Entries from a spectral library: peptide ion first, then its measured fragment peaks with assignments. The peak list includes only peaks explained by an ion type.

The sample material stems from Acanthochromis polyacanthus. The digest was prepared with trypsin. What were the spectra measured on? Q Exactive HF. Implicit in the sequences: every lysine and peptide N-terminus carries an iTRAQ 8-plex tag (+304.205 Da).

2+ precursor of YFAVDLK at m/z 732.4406
136.076 | 12 imm(Y)
305.211 | 57 intact tag
440.278 | 29 a1
451.316 | 100 y1
468.274 | 84 b1
564.400 | 62 y2
587.343 | 17 a2
615.343 | 33 b2
658.388 | 7 a3
679.429 | 25 y3
686.381 | 38 b3
785.451 | 25 b4
849.537 | 14 y5
900.478 | 49 b5
996.601 | 21 y6
1013.567 | 19 b6
Est. probability: 99%